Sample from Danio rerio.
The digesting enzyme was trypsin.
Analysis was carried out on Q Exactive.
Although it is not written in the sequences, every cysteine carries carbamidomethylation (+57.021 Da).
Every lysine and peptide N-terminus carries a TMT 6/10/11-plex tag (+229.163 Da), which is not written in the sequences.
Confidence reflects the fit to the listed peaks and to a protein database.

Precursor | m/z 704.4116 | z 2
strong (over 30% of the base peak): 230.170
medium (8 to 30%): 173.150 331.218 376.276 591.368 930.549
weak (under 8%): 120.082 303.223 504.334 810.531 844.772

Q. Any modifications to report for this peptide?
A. No modification to report.

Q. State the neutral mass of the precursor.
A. Taking the proton mass 1.00728 off the m/z and then multiplying by 2 gives 1406.809 Da.

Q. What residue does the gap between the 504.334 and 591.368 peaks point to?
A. A difference of 87.034 is observed; it matches serine (S), residue mass 87.032.

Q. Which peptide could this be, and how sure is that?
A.
1) TFPELSQK 0.99

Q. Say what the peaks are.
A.
- 120.082: F immonium
- 230.170: intact tag
- 303.223: a_1
- 331.218: b_1
- 376.276: y_1
- 504.334: y_2
- 591.368: y_3
- 930.549: y_6